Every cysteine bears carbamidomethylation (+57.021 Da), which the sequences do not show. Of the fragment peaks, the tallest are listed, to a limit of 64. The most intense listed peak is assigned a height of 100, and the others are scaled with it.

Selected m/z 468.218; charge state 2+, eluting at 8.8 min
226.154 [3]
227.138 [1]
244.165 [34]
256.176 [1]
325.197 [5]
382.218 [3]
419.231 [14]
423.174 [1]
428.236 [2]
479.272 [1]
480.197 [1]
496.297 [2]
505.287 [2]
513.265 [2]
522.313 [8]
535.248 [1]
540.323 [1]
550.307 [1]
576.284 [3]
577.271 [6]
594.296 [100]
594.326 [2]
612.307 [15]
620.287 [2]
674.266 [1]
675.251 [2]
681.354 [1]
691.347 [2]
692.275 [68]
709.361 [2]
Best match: RVS(+79.97)GPDPK (confidence 99%)
Matched intensity: 83% | Backbone bonds with an ion: 4 of 7 | Organism: Homo sapiens | Residues the ladder does not order: R1-V2, P5-D6, P7-K8
Peak assignments: 226.154 y2-H2O, 227.138 y2-NH3, 244.165 y2, 256.176 b2, 325.197 b3-H3PO4, 382.218 b4-H3PO4, 419.231 p-H3PO4++, 423.174 b3, 479.272 b5-H3PO4, 480.197 b4, 513.265 y5, 594.296 b6-H3PO4, 674.266 b6-H2O, 675.251 b6-NH3, 681.354 y7-H3PO4, 691.347 b7-H3PO4, 692.275 b6

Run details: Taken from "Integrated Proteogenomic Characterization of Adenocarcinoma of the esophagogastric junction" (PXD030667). Biological source: Homo sapiens. Digestion enzyme: trypsin. Tandem mass spectra were obtained on autoflex.